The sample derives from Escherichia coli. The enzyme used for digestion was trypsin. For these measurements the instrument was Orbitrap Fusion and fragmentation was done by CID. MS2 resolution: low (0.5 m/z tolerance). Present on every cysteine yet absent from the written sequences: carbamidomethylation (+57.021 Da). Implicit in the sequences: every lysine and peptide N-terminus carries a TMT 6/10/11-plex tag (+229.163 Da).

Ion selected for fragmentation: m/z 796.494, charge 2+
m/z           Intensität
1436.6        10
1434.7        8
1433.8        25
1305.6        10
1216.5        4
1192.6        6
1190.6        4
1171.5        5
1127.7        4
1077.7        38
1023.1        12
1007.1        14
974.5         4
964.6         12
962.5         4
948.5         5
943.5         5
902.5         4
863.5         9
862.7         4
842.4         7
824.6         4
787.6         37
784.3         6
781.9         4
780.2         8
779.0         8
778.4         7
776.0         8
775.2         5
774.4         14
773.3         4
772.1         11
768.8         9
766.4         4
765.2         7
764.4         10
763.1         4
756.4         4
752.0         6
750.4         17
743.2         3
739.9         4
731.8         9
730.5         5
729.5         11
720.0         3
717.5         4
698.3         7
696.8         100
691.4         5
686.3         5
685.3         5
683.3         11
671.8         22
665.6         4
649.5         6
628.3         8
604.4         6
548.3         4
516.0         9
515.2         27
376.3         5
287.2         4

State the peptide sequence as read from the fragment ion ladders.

With m/z 796.494 and charge 2+, the precursor has a neutral mass of 1590.973 Da.

The y-ion series, read from the C-terminus, with a start of 19.018 (water plus a proton):
y1 376.3: +357.3 = K(+229.16)
y3 548.3: +172.0 = maybe A + T, or D + G; order not shown
y4 649.5: +101.2 = T
y5 750.4: +100.9 = T
y6 863.5: +113.1 = L/I
y7 964.6: +101.1 = T
y8 1077.7: +113.1 = L/I
y9 1192.6: +114.9 = D
y10 1305.6: +113.0 = L/I
Spacing between the final y ion and MH+: 286.4 = G with the terminal +229.16

Take a proton (1.007) as the start and read the b series from the N-terminus:
b1 287.2: +286.2 = G with the terminal +229.16
b3 515.2: +228.0 = maybe D + L/I, or E + V, or M + P, or N + N; order not shown
b4 628.3: +113.1 = L/I
b5 729.5: +101.2 = T
b6 842.4: +112.9 = L/I
b7 943.5: +101.1 = T
b? 1216.5: +273.0 = maybe C(+57.02) + L/I, or S + W; order not shown
Step from the final b ion to the whole peptide (MH+ - H2O): 357.5 = K(+229.16)

So far the sequence reads GLDLTLTT<gap 172.0>K, with masses in place of the unread parts. L = Leu or Ile.

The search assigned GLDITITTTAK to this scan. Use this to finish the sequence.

TA accounts for the 172.0 gap (calc. 172.085).
Calculated mass 1590.960 Da; observed 1590.973 Da.

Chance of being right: 99%
Peak annotations: 287.2 b1; 376.3 y1; 515.2 b3; 516.0 b3 isotope; 548.3 y3; 628.3 b4; 649.5 y4; 729.5 b5; 730.5 b5 isotope; 750.4 y5; 787.6 precursor-H2O++; 824.6 b6-H2O; 842.4 b6; 863.5 y6; 943.5 b7; 964.6 y7; 1077.7 y8; 1127.7 b9-H2O; 1192.6 y9; 1216.5 b10; 1305.6 y10